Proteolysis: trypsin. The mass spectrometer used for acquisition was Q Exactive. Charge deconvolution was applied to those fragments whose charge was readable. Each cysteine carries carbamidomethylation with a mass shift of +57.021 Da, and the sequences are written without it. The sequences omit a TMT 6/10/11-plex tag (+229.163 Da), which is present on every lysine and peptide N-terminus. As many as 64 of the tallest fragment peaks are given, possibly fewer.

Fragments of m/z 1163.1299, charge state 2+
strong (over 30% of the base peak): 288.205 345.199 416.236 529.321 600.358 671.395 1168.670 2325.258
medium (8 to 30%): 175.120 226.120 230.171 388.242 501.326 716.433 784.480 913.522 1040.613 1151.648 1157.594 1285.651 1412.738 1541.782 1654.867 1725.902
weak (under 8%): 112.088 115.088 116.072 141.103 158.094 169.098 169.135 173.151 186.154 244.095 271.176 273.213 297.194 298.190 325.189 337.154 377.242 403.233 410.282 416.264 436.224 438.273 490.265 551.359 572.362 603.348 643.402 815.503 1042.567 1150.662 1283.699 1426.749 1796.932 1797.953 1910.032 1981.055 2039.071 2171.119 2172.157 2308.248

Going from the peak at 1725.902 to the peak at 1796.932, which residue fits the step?
They sit 71.030 apart, and that matches alanine (A) (residue mass 71.037).

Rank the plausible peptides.
DALAALEEDQPQVLISDIR
Reliability: confident

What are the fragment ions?
  288.21 y(2)
  2325.26 precursor
  529.32 b(3)
  600.36 b(4)
  671.40 b(5)
  416.24 b(2)
  345.20 b(1)
  1168.67 y(10)
  1157.59 b(9)
  175.12 y(1)
  1040.61 y(9)
  230.17 intact tag
  1285.65 b(10)
  784.48 b(6)
  388.24 a(2)
  913.52 b(7)
  501.33 a(3)
  1541.78 y(13)
  1725.90 y(15)
  1151.65 y(10)-NH3
  1654.87 y(14)
  226.12 internal QP
  716.43 y(6)
  1412.74 y(12)
  1283.70 y(11)
  1981.06 y(18)
  271.18 y(2)-NH3
  490.27 y(4)
  438.27 internal PQVL
  1042.57 b(8)
  325.19 internal PQV
  572.36 a(4)
  603.35 y(5)
  643.40 a(5)
  1910.03 y(17)
  158.09 y(1)-NH3
  403.23 y(3)
  1796.93 y(16)
  1150.66 y(10)-H2O
  551.36 internal PQVLI
  244.10 internal DQ
  815.50 y(7)
  112.09 R-NH3 immonium